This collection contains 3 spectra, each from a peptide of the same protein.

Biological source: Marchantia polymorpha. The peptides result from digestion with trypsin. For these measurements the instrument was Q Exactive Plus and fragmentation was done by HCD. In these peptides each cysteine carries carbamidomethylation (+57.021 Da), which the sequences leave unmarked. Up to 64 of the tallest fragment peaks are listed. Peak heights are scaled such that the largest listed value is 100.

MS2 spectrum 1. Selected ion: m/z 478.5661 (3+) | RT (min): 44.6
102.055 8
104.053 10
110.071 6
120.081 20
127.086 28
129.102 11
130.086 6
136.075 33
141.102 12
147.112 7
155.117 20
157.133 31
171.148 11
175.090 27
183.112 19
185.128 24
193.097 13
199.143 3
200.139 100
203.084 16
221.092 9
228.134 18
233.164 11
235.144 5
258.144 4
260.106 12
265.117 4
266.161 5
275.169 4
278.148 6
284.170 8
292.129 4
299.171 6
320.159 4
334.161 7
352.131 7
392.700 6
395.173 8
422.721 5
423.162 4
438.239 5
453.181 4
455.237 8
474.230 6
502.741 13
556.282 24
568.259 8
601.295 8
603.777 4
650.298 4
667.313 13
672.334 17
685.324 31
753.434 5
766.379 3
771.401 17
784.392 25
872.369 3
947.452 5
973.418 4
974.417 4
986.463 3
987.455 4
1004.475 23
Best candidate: NIAMGYVETGNHK (99%)
Peak assignments: 200.139 (a(2)+), 136.075 (Y immonium), 685.324 (y(6)+), 157.133 (int(IA-CO)), 175.090 (int(AM-CO)), 784.392 (y(7)+), 185.128 (int(IA)), 556.282 (y(5)+), 1004.475 (y(9)+), 228.134 (b(2)+), 203.084 (int(AM)), 193.097 (int(GY-CO)), 502.741 (y(9)++), 667.313 (y(6)-H2O+), 260.106 (int(AMG)), 129.102 (y(1)-H2O+), 104.053 (M immonium), 221.092 (int(GY)), 455.237 (y(4)+), 284.170 (y(2)+), 102.055 (E immonium), 568.259 (y(10)++), 147.112 (y(1)+), 352.131 (int(MGY)), 334.161 (y(6)-H2O++), 110.071 (H immonium), 474.230 (y(8)++), 299.171 (b(3)+), 130.086 (y(1)-NH3+), 392.700 (y(7)++), 947.452 (y(8)+), 266.161 (y(2)-H2O+), 603.777 (y(11)++), 320.159 (int(GYV)), 987.455 (y(9)-NH3+), 650.298 (b(6)+), 986.463 (y(9)-H2O+), 766.379 (y(7)-H2O+)

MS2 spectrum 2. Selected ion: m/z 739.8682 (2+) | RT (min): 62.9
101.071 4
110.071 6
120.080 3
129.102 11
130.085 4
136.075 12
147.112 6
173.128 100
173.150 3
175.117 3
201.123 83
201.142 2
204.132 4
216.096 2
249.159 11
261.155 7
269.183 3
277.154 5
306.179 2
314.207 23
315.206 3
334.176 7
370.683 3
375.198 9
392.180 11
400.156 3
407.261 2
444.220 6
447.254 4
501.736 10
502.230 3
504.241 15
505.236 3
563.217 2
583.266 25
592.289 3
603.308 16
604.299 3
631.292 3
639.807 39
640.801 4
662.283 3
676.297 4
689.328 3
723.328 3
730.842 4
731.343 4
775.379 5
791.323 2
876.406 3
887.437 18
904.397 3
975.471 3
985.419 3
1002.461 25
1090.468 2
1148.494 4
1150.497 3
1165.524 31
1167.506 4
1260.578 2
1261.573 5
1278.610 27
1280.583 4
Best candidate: TVLYDFHVENGGK (99%)
Peak assignments: 173.128 (a(2)+), 201.123 (b(2)+), 639.807 (y(11)++), 1165.524 (y(10)+), 1278.610 (y(11)+), 1002.461 (y(9)+), 583.266 (y(10)++), 314.207 (b(3)+), 887.437 (y(8)+), 603.308 (y(6)+), 504.241 (y(5)+), 136.075 (Y immonium), 249.159 (int(LY-CO)), 392.180 (int(LYD)), 129.102 (y(1)-H2O+), 501.736 (y(9)++), 375.198 (y(4)+), 261.155 (y(3)+), 147.112 (y(1)+), 110.071 (H immonium), 444.220 (y(8)++), 1261.573 (y(11)-NH3+), 277.154 (int(LY)), 1148.494 (y(10)-NH3+), 204.132 (y(2)+), 130.085 (y(1)-NH3+), 370.683 (y(7)++), 120.080 (F immonium), 631.292 (y(11)-NH3++)

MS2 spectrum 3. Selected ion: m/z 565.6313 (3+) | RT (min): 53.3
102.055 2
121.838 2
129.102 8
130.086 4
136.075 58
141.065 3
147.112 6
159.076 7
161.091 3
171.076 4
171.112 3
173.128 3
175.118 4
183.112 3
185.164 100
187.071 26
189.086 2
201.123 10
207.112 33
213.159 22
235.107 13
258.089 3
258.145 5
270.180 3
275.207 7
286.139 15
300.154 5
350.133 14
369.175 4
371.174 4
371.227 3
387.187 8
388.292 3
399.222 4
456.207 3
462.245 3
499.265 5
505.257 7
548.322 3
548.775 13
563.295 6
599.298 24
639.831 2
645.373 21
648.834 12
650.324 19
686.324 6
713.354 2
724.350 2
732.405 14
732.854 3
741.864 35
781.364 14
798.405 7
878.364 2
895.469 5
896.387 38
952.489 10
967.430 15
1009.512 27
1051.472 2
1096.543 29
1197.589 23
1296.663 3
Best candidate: VIGEVTSGGYSPCLKK (99%)
Peak assignments: 185.164 (a(2)+), 136.075 (Y immonium), 741.864 (y(14)++), 1096.543 (y(10)+), 1009.512 (y(9)+), 187.071 (int(GE)), 599.298 (y(11)++), 1197.589 (y(11)+), 213.159 (b(2)+), 645.373 (y(5)+), 286.139 (int(GEV)), 732.405 (y(6)+), 548.775 (y(10)++), 648.834 (y(12)++), 952.489 (y(8)+), 201.123 (int(VT)), 387.187 (int(GEVT)), 129.102 (y(1)-H2O+), 798.405 (y(15)++), 505.257 (y(9)++), 275.207 (y(2)+), 159.076 (int(GE-CO)), 147.112 (y(1)+), 300.154 (int(IGE)), 499.265 (int(PCLK)), 895.469 (y(7)+), 371.174 (int(PCL)), 399.222 (b(4)+), 171.076 (int(TS-H2O)), 130.086 (y(1)-NH3+), 171.112 (int(IG)), 161.091 (int(TS-CO)), 258.089 (int(PC)), 732.854 (y(14)-H2O++), 173.128 (int(VT-CO)), 270.180 (b(3)+), 1296.663 (y(12)+), 371.227 (a(4)+), 388.292 (y(3)+), 183.112 (int(VT-H2O)), 548.322 (y(4)+), 189.086 (int(TS)), 713.354 (y(13)++), 102.055 (E immonium), 639.831 (y(12)-H2O++)
Probably co-isolated: YADMSTTWR (2+, m/z 565.75): 175.118 (y(1)+), 235.107 (b(2)+), 350.133 (b(3)+), 462.245 (y(3)+), 563.295 (y(4)+), 650.324 (y(5)+), 781.364 (y(6)+), 896.387 (y(7)+), 967.430 (y(8)+)

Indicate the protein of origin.
Aminomethyltransferase, mitochondrial (AXG93_1474s1190, A0A176WBQ4).

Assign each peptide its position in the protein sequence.
TVLYDFHVENGGK (466-478), VIGEVTSGGYSPCLKK (775-790), NIAMGYVETGNHK (791-803).

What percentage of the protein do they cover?
5% (42 of 835 residues).